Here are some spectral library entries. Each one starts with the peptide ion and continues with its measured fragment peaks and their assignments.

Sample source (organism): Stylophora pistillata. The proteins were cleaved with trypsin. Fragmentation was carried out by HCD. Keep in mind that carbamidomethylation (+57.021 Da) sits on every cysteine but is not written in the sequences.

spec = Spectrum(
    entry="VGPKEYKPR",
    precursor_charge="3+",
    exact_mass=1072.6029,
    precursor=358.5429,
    productMz=[120.081,127.087,127.185,129.102,130.087,136.076,143.118,147.113,155.082,157.097,157.134,158.093,171.113,173.129,175.119,185.092,185.128,185.165,187.144,197.129,199.181,201.123,213.086,215.139,219.149,225.994,226.119,226.154,240.134,258.146,260.197,272.172,275.208,282.167,288.203,298.178,303.390,303.432,306.513,324.202,325.519,373.224,373.718,401.178,413.736,414.237,419.241,430.248,440.262,458.310,459.261,487.774,501.308,543.312,560.344,563.327,587.357,614.386,631.320,692.373,729.410,746.407,747.401,820.460],
    I=[57,3,6,100,16,20,8,30,5,5,8,6,6,3,36,7,3,8,22,8,3,7,15,11,21,8,3,13,7,3,8,18,8,3,9,5,21,5,3,6,3,10,3,3,3,7,6,3,5,3,14,37,11,5,5,7,3,3,5,13,9,12,3,7],
    assignment=["","","","a2","","imm. Y","","","","b2","","y1-NH3","","","y1","","","","","","","","","","","","","a3","","","","y2","","y4^2","","","","","y7^3","","y8^3","","","","","","","","","","y7^2","y8^2","","","","y4","","","","y5","","","","y6"]
)
Estimated confidence: 0.99

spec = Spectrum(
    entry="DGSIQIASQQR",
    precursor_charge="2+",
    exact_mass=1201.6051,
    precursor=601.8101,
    productMz=[120.081,126.932,128.107,129.102,136.075,147.112,155.118,173.056,173.129,175.118,183.112,185.055,198.053,201.086,201.123,203.066,203.102,225.122,231.060,231.097,232.092,232.138,242.076,242.148,245.074,260.087,261.155,303.175,327.166,345.178,355.160,360.100,406.721,424.215,462.227,483.216,501.237,518.268,539.244,565.263,589.305,598.298,599.301,655.315,656.323,668.282,692.317,702.389,754.477,770.339,771.340,772.361,805.402,813.417,830.447,831.439,841.385,842.379,872.383,873.374,943.530,984.395,1001.414,1102.459],
    I=[19,13,17,18,23,6,5,7,45,21,23,17,9,7,30,15,8,5,31,7,7,7,17,26,5,41,17,8,8,5,17,6,15,8,5,6,14,39,9,8,100,7,7,22,35,6,7,93,7,6,19,6,5,21,91,18,8,24,38,17,8,5,30,15],
    assignment=["","","","","","","","b2","int(SI-CO)","y1","int(SI-H2O)","","","","int(SI)","","","","","","a3","","b3-H2O","int(IQ)","","b3","","y2","","","b4-H2O","","y7-H2O^2","","","b5-H2O","","y4","","","y5","","","","","","","y6","","","","","","y7-NH3","y7","","","","","","y8","","",""]
)
Estimated confidence: 0.99

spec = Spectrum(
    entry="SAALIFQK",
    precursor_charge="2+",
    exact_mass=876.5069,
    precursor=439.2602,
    productMz=[120.081,126.942,129.102,130.086,131.081,136.075,143.081,143.118,147.112,155.081,157.133,159.076,165.102,166.086,173.092,173.128,175.118,185.092,185.128,185.164,199.180,199.439,212.102,227.175,230.113,233.164,240.133,254.149,256.163,257.161,258.145,259.107,261.159,275.171,276.133,293.184,298.212,303.382,315.202,343.197,387.203,389.216,405.210,417.279,422.239,445.276,446.262,460.250,518.301,535.323,593.328,618.342,625.298,648.294,648.407,664.335,683.455,702.415,719.443,765.409,790.483],
    I=[21,5,15,4,100,5,1,5,12,6,16,75,2,2,2,2,2,10,12,5,7,2,1,5,33,7,3,2,1,9,17,1,6,18,15,1,12,4,5,6,5,4,2,2,43,2,1,2,2,42,2,6,2,1,25,6,6,3,56,3,2],
    assignment=["imm. F","","y1-H2O","y1-NH3","a2","","int(AA)","","y1","","int(AL-CO)","b2","","","","","","","int(AL)","","int(LI-CO)","","b3-H2O","int(LI)","b3","int(IF-CO)","","","int(AAL)","y2-H2O","y2-NH3","","int(IF)","y2","int(FQ)","","int(ALI)","","a4","b4","","int(IFQ)","y3-NH3","","y3","","","","y4-NH3","y4","","","","","y5","","","y6-NH3","y6","","y7"]
)
Estimated confidence: 0.99